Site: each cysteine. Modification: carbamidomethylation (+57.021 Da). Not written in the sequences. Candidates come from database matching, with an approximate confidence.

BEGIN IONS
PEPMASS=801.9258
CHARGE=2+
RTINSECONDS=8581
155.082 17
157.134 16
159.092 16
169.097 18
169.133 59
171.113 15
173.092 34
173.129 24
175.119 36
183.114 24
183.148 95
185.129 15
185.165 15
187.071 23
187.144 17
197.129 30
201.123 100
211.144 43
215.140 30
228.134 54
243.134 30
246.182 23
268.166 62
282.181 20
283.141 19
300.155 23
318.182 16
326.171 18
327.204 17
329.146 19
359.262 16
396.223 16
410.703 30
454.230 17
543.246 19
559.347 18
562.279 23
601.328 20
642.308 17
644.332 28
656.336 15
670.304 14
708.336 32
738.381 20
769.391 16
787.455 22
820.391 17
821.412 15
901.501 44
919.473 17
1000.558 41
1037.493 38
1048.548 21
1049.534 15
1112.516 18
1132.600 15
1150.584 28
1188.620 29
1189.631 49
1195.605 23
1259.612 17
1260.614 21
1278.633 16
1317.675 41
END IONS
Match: ATIEGMVNDIAEIVK (0.99)
Modifications: none
Precursor error: +2.2 ppm
Intensity explained: 24%
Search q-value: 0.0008
Protein: Uridylate kinase (pyrH, Q1LNF6)
Location: 27-41
Protein's organism: Cupriavidus metallidurans
Measured neutral mass: 1601.837 Da
Order not fixed by the main ion series: A1-T2, G5-M6, D9-I10, A11-E12, V14-K15
Peak annotations:
246.18,y2
359.26,y3
559.35,y5
787.46,y7
901.50,y8
1000.56,y9
1188.62,y11
1317.68,y12
173.09,b2
155.08,b2-H2O
268.17,b3-H2O
454.23,b5-H2O
300.16,internal IEG
329.15,internal VND
Another precursor seems to contribute: GAVVQLADDVEGYLR, charge 2, m/z 802.92; its peaks: y1 175.12, b3 228.13, b4 327.20, y9 1037.49, y11 1278.63

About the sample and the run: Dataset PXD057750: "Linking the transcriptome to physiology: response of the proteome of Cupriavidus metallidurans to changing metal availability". Biological source: Cupriavidus metallidurans CH34. Experimental condition: medium: Tris-buffered mineral salt medium with sodium gluconate. Proteins were proteolysed with trypsin. Spectra were acquired by HCD fragmentation; the instrument was Orbitrap Exploris 480.